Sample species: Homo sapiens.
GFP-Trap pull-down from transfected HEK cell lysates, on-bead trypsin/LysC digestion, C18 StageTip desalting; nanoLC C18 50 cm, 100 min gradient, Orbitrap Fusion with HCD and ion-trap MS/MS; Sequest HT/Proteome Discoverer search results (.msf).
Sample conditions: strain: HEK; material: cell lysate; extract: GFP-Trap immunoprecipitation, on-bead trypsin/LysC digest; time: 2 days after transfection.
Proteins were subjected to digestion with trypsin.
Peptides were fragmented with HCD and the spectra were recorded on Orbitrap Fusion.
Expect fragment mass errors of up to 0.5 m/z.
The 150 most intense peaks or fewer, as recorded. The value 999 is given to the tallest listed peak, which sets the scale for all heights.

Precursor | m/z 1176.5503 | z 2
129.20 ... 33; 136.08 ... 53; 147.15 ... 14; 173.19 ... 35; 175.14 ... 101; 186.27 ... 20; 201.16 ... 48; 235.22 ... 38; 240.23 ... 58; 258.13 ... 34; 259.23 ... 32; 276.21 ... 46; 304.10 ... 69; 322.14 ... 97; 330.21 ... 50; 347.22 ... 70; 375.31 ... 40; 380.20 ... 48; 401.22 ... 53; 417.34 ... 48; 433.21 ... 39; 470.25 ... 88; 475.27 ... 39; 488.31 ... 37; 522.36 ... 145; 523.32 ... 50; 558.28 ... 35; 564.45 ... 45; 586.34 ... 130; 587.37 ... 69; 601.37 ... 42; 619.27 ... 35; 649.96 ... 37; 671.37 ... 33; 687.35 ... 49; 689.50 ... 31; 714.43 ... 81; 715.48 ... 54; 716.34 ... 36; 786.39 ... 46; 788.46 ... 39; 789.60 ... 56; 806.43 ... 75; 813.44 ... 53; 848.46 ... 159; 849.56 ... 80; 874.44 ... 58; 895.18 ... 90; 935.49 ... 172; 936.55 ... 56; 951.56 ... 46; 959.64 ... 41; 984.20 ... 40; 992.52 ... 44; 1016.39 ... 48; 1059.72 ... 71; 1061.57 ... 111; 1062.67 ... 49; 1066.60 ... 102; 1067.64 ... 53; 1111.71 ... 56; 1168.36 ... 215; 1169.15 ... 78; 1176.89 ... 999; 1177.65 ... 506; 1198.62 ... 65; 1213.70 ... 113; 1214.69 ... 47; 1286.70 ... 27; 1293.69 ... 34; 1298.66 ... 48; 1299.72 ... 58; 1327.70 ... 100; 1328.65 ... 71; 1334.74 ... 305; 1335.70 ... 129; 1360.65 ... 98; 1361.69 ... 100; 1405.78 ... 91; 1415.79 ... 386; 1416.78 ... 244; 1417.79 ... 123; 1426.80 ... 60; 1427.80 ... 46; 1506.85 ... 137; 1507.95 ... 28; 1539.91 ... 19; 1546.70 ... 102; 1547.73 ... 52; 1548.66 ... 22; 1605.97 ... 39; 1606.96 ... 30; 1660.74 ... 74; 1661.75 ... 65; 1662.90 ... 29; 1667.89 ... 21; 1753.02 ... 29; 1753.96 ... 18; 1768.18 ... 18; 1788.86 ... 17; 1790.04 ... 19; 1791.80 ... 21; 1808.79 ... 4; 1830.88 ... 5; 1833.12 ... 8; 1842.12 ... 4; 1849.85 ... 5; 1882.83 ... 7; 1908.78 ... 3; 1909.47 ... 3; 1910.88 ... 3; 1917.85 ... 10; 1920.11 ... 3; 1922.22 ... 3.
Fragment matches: 175.14 y1 | 276.21 y2 | 375.31 y3 | 522.36 y4 | 848.46 y7 | 935.49 y8 | 1066.60 y9 | 1213.70 y10 | 1360.65 y11 | 1546.70 y13 | 1660.74 y14 | 1788.86 y15 | 895.18 y15 2+ | 1917.85 y16 | 959.64 y16 2+ | 1059.72 y18 2+ | 235.22 b2 | 322.14 b3 | 806.43 b7 | 992.52 b9 | 1286.70 b11 | 1830.88 b16 | 304.10 b3-H2O | 417.34 b4-H2O | 788.46 b7-H2O | 523.32 y4 13C | 849.56 y7 13C | 936.55 y8 13C | 1067.64 y9 13C | 1214.69 y10 13C | 1361.69 y11 13C | 1547.73 y13 13C | 1661.75 y14 13C | 1790.04 y15 13C
Assignment: YASIEKNGEFFMSPNDFVTR (confidence 99%)
Mods: none | Chemical formula: C106H154N26O33S | Precursor mass error: -1.4 ppm | Explained intensity: 28% | From protein: Electrogenic aspartate/glutamate antiporter SLC25A13, mitochondrial (SLC25A13, Q9UJS0) | Position in protein: 24-43 | Organism: Homo sapiens | Measured neutral mass: 2351.086 Da